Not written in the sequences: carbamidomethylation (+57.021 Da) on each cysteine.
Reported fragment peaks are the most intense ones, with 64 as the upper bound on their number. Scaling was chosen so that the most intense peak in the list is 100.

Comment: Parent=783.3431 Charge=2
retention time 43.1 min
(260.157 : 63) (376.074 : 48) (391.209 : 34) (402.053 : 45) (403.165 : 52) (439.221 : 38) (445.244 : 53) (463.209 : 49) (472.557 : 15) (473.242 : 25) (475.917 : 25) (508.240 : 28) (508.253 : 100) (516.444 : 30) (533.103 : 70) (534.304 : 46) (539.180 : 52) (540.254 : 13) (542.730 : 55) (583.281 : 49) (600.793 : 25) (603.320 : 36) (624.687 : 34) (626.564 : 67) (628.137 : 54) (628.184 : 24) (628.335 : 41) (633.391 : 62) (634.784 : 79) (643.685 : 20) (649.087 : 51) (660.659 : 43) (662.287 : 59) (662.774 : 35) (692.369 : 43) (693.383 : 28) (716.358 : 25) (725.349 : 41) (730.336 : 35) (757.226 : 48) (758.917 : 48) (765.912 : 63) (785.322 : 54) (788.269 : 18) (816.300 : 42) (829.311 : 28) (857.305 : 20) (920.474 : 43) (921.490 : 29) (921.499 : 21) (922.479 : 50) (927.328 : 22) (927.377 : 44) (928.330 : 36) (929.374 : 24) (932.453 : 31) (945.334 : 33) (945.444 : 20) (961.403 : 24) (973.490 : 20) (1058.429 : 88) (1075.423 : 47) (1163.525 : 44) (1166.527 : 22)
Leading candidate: EICY[Phospho]EVALADFR
Estimated confidence: 99%
Molecular formula: C66H101N16O24PS; Intensity explained: 23%; Bonds covered: 6 of 11; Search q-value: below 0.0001; Source protein: Kinesin-like protein KIF1C (KIF1C, O43896); Location: 754-765; Observed mass: 1564.672 Da
Fragment ions: 508.253 [y4], 1058.429 [b8], 662.287 [y10(2+)], 403.165 [b3], 757.226 [b5-18], 1163.525 [y9], 692.369 [y6], 920.474 [y8], 603.320 [y5-18], 945.334 [b7], 628.184 [b4-18], 927.328 [b7-18]

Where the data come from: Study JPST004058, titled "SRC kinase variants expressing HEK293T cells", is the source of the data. Sample species: Homo sapiens. Sample conditions: strain: HEK293T; material: cell lysate; extract: TiO2 phosphopeptide enrichment. Proteins were cut into peptides with trypsin.